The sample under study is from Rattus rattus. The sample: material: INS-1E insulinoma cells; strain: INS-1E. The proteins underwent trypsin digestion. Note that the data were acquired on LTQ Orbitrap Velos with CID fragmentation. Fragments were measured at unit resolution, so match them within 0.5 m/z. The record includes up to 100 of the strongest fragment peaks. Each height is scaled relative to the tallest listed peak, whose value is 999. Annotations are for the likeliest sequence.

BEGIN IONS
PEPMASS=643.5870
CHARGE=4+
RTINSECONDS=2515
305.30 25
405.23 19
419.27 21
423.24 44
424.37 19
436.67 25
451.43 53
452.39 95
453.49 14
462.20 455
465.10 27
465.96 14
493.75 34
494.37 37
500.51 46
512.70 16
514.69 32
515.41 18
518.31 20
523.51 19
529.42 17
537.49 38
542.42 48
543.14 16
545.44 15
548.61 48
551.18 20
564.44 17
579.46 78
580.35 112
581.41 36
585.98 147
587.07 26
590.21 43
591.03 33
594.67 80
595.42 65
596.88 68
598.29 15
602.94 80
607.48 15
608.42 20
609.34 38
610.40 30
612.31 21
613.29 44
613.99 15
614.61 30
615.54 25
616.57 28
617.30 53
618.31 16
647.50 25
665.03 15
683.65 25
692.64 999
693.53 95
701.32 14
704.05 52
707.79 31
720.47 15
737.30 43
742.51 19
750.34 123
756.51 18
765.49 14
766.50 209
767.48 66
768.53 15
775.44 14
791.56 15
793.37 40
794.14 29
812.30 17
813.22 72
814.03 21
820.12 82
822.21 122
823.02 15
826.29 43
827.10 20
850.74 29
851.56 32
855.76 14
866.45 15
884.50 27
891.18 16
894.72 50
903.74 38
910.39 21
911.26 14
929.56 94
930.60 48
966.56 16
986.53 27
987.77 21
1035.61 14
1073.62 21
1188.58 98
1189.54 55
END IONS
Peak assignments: y1 +K[iTRAQ8plex] (451.43), y9²⁺ (692.64), y9³⁺ (462.20), y10²⁺ +D (750.34), y12²⁺ +GS (822.21), y13²⁺ +Y (903.74), y13³⁺ (602.94), b1 +[iTRAQ8plex]-F (452.39), b2 +Q (580.35), b4 +GE (766.50), b5 +Y (929.56), b6 +G (986.53), b7 +S (1073.62), b8 +D (1188.58), b8-H2O²⁺ (585.98), b1 isotope (453.49), b2 isotope (581.41), b4 isotope (767.48), b5 isotope (930.60), b8 isotope (1189.54)
Proposed sequence: [iTRAQ8plex]-FQGEYGSDPEERPPNLK[iTRAQ8plex]
Assignment confidence: firm
Mods: an iTRAQ 8-plex tag on the N-terminus and an iTRAQ 8-plex tag on K17
Molecular formula: C100[13C]14H175N29[15N]2O36
Monoisotopic mass: 2570.3226 Da
Cleavages seen: 8 of 16
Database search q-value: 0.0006
Source protein: U3 small nucleolar RNA-associated protein 25 homolog (Utp25, Q5M9G7)
Measured neutral mass: 2570.319 Da
Order taken from the database: G3-E4, P9-L16